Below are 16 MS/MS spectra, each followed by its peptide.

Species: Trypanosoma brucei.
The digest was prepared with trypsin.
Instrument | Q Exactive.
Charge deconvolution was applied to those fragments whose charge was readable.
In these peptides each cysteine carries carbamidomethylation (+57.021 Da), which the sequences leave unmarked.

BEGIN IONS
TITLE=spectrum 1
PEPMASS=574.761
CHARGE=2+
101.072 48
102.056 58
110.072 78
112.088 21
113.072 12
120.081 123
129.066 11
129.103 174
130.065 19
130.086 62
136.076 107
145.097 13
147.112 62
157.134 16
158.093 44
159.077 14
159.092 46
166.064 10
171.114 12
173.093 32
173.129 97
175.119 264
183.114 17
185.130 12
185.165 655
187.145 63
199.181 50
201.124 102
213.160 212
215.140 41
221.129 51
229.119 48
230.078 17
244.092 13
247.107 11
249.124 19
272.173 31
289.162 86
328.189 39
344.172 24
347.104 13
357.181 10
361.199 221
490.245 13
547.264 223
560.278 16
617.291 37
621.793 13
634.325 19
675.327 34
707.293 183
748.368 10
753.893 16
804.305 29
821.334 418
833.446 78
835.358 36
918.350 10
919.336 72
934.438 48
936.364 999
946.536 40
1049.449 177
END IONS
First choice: VLDNCGEWR
Estimated confidence: near certain, 99%
Other possibilities: none in contention
Molecular formula: C48H73N15O16S | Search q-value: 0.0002 | Residues whose order the peaks leave open: none
Fragment ions: 175.119 y(1), 361.199 y(2), 490.245 y(3), 547.264 y(4), 707.293 y(5), 821.334 y(6), 936.364 y(7), 1049.449 y(8), 213.160 b(2), 328.189 b(3), 158.093 y(1)-NH3, 344.172 y(2)-NH3, 804.305 y(6)-NH3, 918.350 y(7)-H2O, 919.336 y(7)-NH3, 185.165 a(2), 201.124 int(LD-CO), 229.119 int(LD), 230.078 int(DN), 347.104 int(CGE), 102.056 E immonium, 112.088 R-NH3 immonium, 159.092 W immonium

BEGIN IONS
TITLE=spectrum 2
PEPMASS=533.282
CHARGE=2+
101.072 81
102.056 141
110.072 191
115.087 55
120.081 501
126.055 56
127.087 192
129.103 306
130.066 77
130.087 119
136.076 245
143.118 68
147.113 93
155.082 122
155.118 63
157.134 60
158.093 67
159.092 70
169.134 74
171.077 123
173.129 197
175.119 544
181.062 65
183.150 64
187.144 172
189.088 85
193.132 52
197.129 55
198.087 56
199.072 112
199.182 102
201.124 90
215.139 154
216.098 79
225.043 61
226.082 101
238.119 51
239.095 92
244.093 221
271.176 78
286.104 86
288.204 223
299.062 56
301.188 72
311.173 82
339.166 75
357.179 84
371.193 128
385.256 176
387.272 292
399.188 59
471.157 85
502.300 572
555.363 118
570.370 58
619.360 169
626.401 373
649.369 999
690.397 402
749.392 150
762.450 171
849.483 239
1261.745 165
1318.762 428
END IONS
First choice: ESSLFDVLR
Estimated confidence: near certain, 99%
Other possibilities: none in contention
Molecular formula: C47H76N12O16 | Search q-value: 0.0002 | Residues whose order the peaks leave open: E1-S2
Fragment ions: 175.119 y(1), 288.204 y(2), 387.272 y(3), 502.300 y(4), 649.369 y(5), 762.450 y(6), 849.483 y(7), 158.093 y(1)-NH3, 271.176 y(2)-NH3, 199.072 b(2)-H2O, 286.104 b(3)-H2O, 399.188 b(4)-H2O, 102.056 a(1), 189.088 a(2), 173.129 int(SL-CO), 201.124 int(SL), 120.081 F immonium

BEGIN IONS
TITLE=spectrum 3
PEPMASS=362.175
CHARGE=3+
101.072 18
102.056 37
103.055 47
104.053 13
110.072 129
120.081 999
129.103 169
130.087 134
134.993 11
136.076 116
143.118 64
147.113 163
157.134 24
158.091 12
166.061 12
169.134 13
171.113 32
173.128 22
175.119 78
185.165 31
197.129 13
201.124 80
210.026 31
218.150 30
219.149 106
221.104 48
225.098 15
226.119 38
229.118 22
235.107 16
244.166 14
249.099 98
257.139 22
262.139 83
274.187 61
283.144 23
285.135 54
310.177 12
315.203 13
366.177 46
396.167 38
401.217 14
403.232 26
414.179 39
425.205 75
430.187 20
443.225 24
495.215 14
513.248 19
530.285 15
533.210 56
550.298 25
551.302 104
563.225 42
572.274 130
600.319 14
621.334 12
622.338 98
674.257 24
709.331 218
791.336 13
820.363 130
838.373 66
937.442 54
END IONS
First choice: FVEHFYDK
Estimated confidence: near certain, 99%
Other possibilities: none in contention
Molecular formula: C53H69N11O14 | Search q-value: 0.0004 | Residues whose order the peaks leave open: none
Fragment ions: 147.113 y(1), 262.139 y(2), 425.205 y(3), 572.274 y(4), 709.331 y(5), 838.373 y(6), 937.442 y(7), 513.248 b(4), 129.103 y(1)-H2O, 130.087 y(1)-NH3, 820.363 y(6)-H2O, 219.149 a(2), 201.124 int(VE-CO), 229.118 int(VE), 257.139 int(HF-CO), 285.135 int(HF), 366.177 int(VEH), 396.167 int(EHF-H2O), 414.179 int(EHF), 563.225 int(HFYD), 102.056 E immonium, 110.072 H immonium, 120.081 F immonium, 136.076 Y immonium

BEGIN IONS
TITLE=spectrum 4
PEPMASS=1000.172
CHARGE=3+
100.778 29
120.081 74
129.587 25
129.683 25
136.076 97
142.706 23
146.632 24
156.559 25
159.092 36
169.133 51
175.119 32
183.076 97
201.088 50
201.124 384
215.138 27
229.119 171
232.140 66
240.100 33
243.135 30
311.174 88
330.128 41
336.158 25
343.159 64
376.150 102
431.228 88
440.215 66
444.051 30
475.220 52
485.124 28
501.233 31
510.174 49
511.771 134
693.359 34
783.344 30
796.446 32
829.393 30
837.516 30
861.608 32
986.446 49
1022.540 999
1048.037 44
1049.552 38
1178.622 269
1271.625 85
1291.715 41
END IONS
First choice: DINPVYAMPYDVLESLGVPESAGLHVGR
Estimated confidence: very likely, 90%
Other possibilities: none in contention
Molecular formula: C134H208N34O42S | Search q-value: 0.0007 | Residues whose order the peaks leave open: D1-I2, V5-M8, P9-S15, G17-V18, P19-E20, S21-V26
Fragment ions: 175.119 y(1), 232.140 y(2), 796.446 y(8), 1022.540 y(10), 511.771 y(10)(2+), 1178.622 y(12), 1291.715 y(13), 1048.037 y(20)(2+), 229.119 b(2), 343.159 b(3), 440.215 b(4), 311.174 y(6)-NH3(2+), 1271.625 y(24)-NH3(2+), 201.124 a(2), 215.138 int(LE-CO), 243.135 int(LE), 376.150 int(PYD), 431.228 int(PVYA), 475.220 int(PYDV), 136.076 Y immonium

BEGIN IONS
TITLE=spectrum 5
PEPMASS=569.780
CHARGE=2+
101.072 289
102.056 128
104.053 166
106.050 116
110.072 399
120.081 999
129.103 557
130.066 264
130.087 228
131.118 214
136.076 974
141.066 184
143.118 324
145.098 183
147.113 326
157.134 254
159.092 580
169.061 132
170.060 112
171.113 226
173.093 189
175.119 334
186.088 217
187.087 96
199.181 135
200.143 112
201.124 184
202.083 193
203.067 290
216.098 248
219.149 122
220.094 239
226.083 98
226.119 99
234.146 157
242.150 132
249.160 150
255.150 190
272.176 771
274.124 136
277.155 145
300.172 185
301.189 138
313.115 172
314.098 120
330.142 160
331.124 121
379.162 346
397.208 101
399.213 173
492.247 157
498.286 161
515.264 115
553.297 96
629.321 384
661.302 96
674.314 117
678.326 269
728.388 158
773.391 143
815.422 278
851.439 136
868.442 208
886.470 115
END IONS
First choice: WISQYLQNS
Estimated confidence: near certain, 99%
Other possibilities: none in contention
Molecular formula: C52H75N13O16 | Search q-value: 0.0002 | Residues whose order the peaks leave open: W1-I2, S3-Q4, L6-Q7
Fragment ions: 106.050 y(1), 220.094 y(2), 300.172 b(2), 515.264 b(4), 678.326 b(5), 202.083 y(2)-H2O, 203.067 y(2)-NH3, 330.142 y(3)-H2O, 331.124 y(3)-NH3, 661.302 b(5)-NH3, 272.176 a(2), 379.162 int(SQY), 492.247 int(ISQY), 101.072 Q immonium, 136.076 Y immonium, 159.092 W immonium

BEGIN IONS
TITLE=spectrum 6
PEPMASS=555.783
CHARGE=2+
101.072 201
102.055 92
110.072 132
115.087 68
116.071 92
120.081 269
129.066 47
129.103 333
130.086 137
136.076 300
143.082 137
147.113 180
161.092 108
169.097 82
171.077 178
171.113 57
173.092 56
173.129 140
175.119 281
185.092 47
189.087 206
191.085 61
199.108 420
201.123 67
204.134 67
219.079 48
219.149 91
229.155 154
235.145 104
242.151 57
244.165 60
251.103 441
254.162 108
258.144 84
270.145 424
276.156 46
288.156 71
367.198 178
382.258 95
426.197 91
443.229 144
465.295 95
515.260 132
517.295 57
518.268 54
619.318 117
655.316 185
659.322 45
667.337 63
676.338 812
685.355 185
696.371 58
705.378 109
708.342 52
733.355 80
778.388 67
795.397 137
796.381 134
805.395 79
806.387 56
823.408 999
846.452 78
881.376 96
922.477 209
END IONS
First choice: STVFGTQTNR
Estimated confidence: near certain, 99%
Other possibilities: none in contention
Molecular formula: C46H75N15O17 | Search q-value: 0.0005 | Residues whose order the peaks leave open: S1-T2, Q7-N9
Fragment ions: 175.119 y(1), 518.268 y(4), 619.318 y(5), 676.338 y(6), 823.408 y(7), 922.477 y(8), 189.087 b(2), 288.156 b(3), 805.395 y(7)-H2O, 806.387 y(7)-NH3, 171.077 b(2)-H2O, 270.145 b(3)-H2O, 161.092 a(2), 101.072 Q immonium, 120.081 F immonium

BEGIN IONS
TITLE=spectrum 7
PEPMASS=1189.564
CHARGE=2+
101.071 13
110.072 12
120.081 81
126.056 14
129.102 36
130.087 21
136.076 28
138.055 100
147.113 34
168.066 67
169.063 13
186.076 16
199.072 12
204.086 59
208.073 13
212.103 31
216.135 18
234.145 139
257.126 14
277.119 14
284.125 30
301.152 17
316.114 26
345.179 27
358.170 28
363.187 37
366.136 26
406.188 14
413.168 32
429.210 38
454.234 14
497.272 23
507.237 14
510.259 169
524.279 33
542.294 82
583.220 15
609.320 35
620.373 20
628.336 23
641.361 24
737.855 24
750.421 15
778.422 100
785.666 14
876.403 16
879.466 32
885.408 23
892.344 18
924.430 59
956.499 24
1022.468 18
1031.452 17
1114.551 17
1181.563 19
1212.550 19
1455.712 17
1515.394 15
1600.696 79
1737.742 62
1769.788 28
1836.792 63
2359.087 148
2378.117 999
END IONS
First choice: ATGAQIVHTMSDLEGEEVFESK
Estimated confidence: near certain, 99%
Other possibilities: none in contention
Molecular formula: C101H160N26O38S | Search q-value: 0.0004 | Residues whose order the peaks leave open: A1-A4, M10-D12, L13-E14, G15-E17
Fragment ions: 147.113 y(1), 234.145 y(2), 363.187 y(3), 510.259 y(4), 609.320 y(5), 924.430 y(8), 1600.696 y(14), 1737.742 y(15), 301.152 b(4), 429.210 b(5), 542.294 b(6), 641.361 b(7), 778.422 b(8), 879.466 b(9), 1212.550 b(12), 1769.788 b(17), 885.408 b(17)(2+), 129.102 y(1)-H2O, 130.087 y(1)-NH3, 216.135 y(2)-H2O, 345.179 y(3)-H2O, 212.103 b(3)-H2O, 524.279 b(6)-H2O, 876.403 b(17)-H2O(2+), 750.421 a(8), 2378.117 p, 257.126 int(GAQ), 316.114 int(EGE), 358.170 int(TGAQ), 101.071 Q immonium, 110.072 H immonium, 120.081 F immonium

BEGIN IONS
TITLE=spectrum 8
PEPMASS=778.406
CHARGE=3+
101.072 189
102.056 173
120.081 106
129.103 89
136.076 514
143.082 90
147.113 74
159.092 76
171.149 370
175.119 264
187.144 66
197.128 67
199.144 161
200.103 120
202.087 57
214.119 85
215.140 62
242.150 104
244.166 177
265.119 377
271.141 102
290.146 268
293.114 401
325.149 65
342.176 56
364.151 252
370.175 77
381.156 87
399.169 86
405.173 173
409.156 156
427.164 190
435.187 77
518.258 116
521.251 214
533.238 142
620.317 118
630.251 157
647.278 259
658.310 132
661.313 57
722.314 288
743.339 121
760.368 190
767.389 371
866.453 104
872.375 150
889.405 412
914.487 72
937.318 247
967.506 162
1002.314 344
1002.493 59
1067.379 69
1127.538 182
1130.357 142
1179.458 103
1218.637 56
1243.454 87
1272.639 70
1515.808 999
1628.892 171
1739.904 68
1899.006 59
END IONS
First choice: YEAAAAQLPSLFEALQEKEPK
Estimated confidence: near certain, 99%
Other possibilities: none in contention
Molecular formula: C106H165N25O34 | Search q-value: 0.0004 | Residues whose order the peaks leave open: Y1-E2, A5-Q7, P9-S10, F12-E19
Fragment ions: 147.113 y(1), 244.166 y(2), 1218.637 y(10), 1515.808 y(13), 1628.892 y(14), 293.114 b(2), 364.151 b(3), 435.187 b(4), 1002.493 b(10), 129.103 y(1)-H2O, 242.150 y(4)-H2O(2+), 265.119 a(2), 214.119 int(AAA), 271.141 int(AAQ), 342.176 int(AAAQ), 101.072 Q immonium, 102.056 E immonium, 120.081 F immonium, 136.076 Y immonium

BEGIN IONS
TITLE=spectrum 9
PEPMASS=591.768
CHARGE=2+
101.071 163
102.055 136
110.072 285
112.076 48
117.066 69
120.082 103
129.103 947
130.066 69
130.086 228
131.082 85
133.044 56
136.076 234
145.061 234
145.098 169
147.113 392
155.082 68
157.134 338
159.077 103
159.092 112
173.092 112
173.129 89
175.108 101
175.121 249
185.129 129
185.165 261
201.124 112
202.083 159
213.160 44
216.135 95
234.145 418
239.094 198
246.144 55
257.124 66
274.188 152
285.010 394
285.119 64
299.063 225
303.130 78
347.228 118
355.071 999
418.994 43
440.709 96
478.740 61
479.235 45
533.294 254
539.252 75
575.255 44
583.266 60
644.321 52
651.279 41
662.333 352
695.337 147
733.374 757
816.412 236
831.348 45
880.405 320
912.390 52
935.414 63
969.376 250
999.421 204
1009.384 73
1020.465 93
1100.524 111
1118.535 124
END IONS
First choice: SGGTM[+15.9949]AEGELSK
Estimated confidence: near certain, 99%
Other possibilities: none in contention
Molecular formula: C46H79N13O21S | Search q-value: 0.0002 | Residues whose order the peaks leave open: S1-G2, G8-E9
Fragment ions: 147.113 y(1), 234.145 y(2), 347.228 y(3), 533.294 y(5), 662.333 y(6), 733.374 y(7), 880.405 y(8), 440.709 y(8)(2+), 145.061 b(2), 202.083 b(3), 303.130 b(4), 129.103 y(1)-H2O, 130.086 y(1)-NH3, 216.135 y(2)-H2O, 644.321 y(6)-H2O, 816.412 y(8)-CH4SO, 1020.465 y(10)-H2O, 539.252 y(11)-H2O(2+), 285.119 b(4)-H2O, 117.066 a(2), 102.055 E immonium

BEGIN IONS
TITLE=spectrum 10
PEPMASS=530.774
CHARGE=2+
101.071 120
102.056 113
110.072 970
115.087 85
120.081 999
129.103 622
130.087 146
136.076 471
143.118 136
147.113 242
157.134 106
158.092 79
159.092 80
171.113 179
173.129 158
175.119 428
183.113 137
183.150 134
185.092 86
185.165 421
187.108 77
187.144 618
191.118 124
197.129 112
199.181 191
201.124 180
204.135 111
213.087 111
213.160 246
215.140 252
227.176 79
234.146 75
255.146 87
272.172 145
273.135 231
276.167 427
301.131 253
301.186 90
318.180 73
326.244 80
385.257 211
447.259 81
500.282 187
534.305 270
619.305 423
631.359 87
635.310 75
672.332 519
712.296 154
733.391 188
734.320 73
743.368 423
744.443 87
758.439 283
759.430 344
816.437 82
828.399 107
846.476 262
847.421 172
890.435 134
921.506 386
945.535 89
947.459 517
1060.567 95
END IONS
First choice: IGFAGDDIPR
Estimated confidence: near certain, 99%
Other possibilities: none in contention
Molecular formula: C47H73N13O15 | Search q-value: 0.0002 | Residues whose order the peaks leave open: G5-D6
Fragment ions: 175.119 y(1), 272.172 y(2), 385.257 y(3), 500.282 y(4), 672.332 y(6), 743.368 y(7), 890.435 y(8), 947.459 y(9), 171.113 b(2), 318.180 b(3), 158.092 y(1)-NH3, 255.146 y(2)-NH3, 143.118 a(2), 120.081 F immonium

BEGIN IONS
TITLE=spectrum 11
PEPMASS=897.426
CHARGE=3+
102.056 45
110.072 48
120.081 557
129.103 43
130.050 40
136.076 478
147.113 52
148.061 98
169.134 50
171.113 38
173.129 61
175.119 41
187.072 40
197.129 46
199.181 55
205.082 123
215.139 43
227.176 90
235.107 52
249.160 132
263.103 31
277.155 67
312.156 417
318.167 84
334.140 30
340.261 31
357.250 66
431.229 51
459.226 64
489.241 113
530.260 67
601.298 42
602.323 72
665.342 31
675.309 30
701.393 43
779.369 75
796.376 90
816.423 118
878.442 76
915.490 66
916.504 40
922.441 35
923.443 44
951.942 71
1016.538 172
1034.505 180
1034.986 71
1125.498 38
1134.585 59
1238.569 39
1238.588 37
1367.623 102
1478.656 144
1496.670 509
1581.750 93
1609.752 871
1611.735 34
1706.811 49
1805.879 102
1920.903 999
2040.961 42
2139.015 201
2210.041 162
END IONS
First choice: EIESHYHTQIEELPVDFAAYLGE
Estimated confidence: near certain, 99%
Other possibilities: none in contention
Molecular formula: C122H176N28O41 | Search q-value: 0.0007 | Residues whose order the peaks leave open: E1-Q9, F17-A18
Fragment ions: 148.061 y(1), 205.082 y(2), 318.167 y(3), 1125.498 b(9), 1238.588 b(10), 1367.623 b(11), 1496.670 b(12), 1609.752 b(13), 1706.811 b(14), 1805.879 b(15), 1920.903 b(16), 2139.015 b(18), 2210.041 b(19), 130.050 y(1)-H2O, 187.072 y(2)-H2O, 675.309 b(11)-H2O(2+), 1478.656 b(12)-H2O, 796.376 b(13)-H2O(2+), 951.942 b(16)-H2O(2+), 102.056 a(1), 215.139 a(2), 1581.750 a(13), 169.134 int(PV-CO), 171.113 int(LG), 197.129 int(PV), 235.107 int(AY), 249.160 int(YL-CO), 263.103 int(DF), 277.155 int(YL), 312.156 int(PVD), 334.140 int(DFA), 459.226 int(PVDF), 530.260 int(PVDFA), 601.298 int(PVDFAA), 110.072 H immonium, 120.081 F immonium, 136.076 Y immonium

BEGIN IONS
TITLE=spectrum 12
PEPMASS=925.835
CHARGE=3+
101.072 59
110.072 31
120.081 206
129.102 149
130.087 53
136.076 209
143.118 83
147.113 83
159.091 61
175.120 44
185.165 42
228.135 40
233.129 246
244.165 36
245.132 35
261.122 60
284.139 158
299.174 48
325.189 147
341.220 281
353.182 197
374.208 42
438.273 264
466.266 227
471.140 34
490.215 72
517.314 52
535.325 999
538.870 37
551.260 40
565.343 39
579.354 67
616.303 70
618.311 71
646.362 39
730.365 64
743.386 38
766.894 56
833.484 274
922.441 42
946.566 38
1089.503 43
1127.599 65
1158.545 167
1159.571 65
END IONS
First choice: IGMELWQTAQPYLVQALGLQPPPPK
Estimated confidence: very likely, 90%
Other possibilities: none in contention
Molecular formula: C130H203N31O34S | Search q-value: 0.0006 | Residues whose order the peaks leave open: I1-W6, Q7-Q10, P11-A16, G18-Q20
Fragment ions: 147.113 y(1), 244.165 y(2), 341.220 y(3), 438.273 y(4), 535.325 y(5), 833.484 y(8), 946.566 y(9), 730.365 b(6), 1158.545 b(10), 129.102 y(1)-H2O, 130.087 y(1)-NH3, 646.362 y(6)-NH3, 284.139 b(3)-H2O, 143.118 a(2), 228.135 int(VQ), 233.129 int(PY-CO), 261.122 int(PY), 299.174 int(VQA), 374.208 int(PYL), 101.072 Q immonium, 136.076 Y immonium, 159.091 W immonium

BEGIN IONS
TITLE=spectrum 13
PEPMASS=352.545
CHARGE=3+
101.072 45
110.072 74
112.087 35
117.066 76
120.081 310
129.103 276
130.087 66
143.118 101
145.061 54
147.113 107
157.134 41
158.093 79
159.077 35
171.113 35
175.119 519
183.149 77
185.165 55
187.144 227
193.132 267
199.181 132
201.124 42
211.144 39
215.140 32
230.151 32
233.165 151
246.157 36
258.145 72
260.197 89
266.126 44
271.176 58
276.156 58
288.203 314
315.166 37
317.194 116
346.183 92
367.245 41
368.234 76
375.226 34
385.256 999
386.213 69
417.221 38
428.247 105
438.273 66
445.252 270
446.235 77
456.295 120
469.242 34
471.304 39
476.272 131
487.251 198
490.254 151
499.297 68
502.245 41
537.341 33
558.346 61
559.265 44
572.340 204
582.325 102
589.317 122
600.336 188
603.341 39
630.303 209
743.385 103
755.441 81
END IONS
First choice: ATKGELAPLR
Estimated confidence: near certain, 99%
Other possibilities: none in contention
Molecular formula: C46H82N14O14 | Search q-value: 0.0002 | Residues whose order the peaks leave open: A1-K3, G4-E5
Fragment ions: 175.119 y(1), 288.203 y(2), 385.256 y(3), 193.132 y(3)(2+), 456.295 y(4), 755.441 y(7), 487.251 b(5), 600.336 b(6), 158.093 y(1)-NH3, 271.176 y(2)-NH3, 367.245 y(3)-H2O, 368.234 y(3)-NH3, 469.242 b(5)-H2O, 582.325 b(6)-H2O, 572.340 a(6), 183.149 int(PL-CO), 211.144 int(PL), 230.151 int(TK), 315.166 int(KGE), 112.087 R-NH3 immonium

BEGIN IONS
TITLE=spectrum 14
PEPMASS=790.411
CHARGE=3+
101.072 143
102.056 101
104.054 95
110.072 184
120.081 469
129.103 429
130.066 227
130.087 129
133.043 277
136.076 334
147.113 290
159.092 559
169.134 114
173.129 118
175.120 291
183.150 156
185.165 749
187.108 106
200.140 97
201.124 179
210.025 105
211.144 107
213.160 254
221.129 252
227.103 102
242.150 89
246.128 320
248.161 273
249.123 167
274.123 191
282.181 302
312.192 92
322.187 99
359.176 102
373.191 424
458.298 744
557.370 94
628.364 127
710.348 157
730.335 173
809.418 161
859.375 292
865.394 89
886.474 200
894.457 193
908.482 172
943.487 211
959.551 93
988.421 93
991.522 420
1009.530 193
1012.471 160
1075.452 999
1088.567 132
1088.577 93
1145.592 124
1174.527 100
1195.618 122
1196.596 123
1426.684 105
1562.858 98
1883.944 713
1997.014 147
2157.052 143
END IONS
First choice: VICLPEGYTKYDMIEVPITK
Estimated confidence: very likely, 90%
Other possibilities: none in contention
Molecular formula: C108H173N23O32S2 | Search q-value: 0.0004 | Residues whose order the peaks leave open: V1-I2, P5-E15, P17-I18
Fragment ions: 147.113 y(1), 248.161 y(2), 458.298 y(4), 557.370 y(5), 1883.944 y(16), 1997.014 y(17), 2157.052 y(18), 213.160 b(2), 373.191 b(3), 129.103 y(1)-H2O, 130.087 y(1)-NH3, 185.165 a(2), 312.192 int(PIT), 102.056 E immonium, 104.054 M immonium, 133.043 C(cam) immonium, 136.076 Y immonium

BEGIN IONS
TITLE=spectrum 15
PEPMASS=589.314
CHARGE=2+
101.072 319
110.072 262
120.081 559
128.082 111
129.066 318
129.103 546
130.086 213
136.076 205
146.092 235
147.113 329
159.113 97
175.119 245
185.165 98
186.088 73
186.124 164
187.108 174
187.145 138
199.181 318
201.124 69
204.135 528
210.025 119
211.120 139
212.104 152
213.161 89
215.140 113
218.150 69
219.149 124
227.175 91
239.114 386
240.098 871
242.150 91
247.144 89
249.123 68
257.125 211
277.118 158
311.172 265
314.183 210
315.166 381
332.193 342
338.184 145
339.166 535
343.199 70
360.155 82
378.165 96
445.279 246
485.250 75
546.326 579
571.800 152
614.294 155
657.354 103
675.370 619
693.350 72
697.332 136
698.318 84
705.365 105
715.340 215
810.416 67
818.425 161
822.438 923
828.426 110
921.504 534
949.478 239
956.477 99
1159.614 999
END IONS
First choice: QQVFETLQGK
Estimated confidence: near certain, 99%
Other possibilities: none in contention
Molecular formula: C52H84N14O17 | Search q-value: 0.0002 | Residues whose order the peaks leave open: none
Fragment ions: 147.113 y(1), 204.135 y(2), 332.193 y(3), 445.279 y(4), 546.326 y(5), 675.370 y(6), 338.184 y(6)(2+), 822.438 y(7), 921.504 y(8), 257.125 b(2), 129.103 y(1)-H2O, 130.086 y(1)-NH3, 186.124 y(2)-H2O, 187.108 y(2)-NH3, 314.183 y(3)-H2O, 315.166 y(3)-NH3, 657.354 y(6)-H2O, 239.114 b(2)-H2O, 240.098 b(2)-NH3, 339.166 b(3)-NH3, 485.250 b(4)-H2O, 614.294 b(5)-H2O, 715.340 b(6)-H2O, 828.426 b(7)-H2O, 956.477 b(8)-H2O, 101.072 a(1), 186.088 int(QG), 187.145 int(TL-CO), 215.140 int(TL), 219.149 int(VF-CO), 242.150 int(LQ), 247.144 int(VF), 249.123 int(FE-CO), 277.118 int(FE), 343.199 int(TLQ), 360.155 int(FET-H2O), 378.165 int(FET), 120.081 F immonium

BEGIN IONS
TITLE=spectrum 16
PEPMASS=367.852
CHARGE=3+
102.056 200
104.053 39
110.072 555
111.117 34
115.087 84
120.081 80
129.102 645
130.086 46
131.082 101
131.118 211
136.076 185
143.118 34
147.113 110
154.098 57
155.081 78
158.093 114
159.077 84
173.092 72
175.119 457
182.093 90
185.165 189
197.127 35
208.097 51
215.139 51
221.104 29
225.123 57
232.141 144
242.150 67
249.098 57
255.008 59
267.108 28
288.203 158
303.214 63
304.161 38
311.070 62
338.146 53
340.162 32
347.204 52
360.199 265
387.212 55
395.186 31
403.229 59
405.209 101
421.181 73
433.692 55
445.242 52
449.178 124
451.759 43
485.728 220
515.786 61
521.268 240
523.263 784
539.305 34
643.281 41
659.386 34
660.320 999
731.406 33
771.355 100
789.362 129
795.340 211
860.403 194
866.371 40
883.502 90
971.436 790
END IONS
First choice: LQAEHYQGR
Estimated confidence: near certain, 99%
Other possibilities: none in contention
Molecular formula: C47H72N16O15 | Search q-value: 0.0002 | Residues whose order the peaks leave open: L1-Q2
Fragment ions: 175.119 y(1), 232.141 y(2), 360.199 y(3), 523.263 y(4), 660.320 y(5), 789.362 y(6), 395.186 y(6)(2+), 860.403 y(7), 242.150 b(2), 158.093 y(1)-NH3, 771.355 y(6)-H2O, 971.436 y(8)-NH3, 485.728 y(8)-H2O(2+), 225.123 b(2)-NH3, 249.098 int(EH-H2O), 267.108 int(EH), 338.146 int(AEH), 102.056 E immonium, 110.072 H immonium, 136.076 Y immonium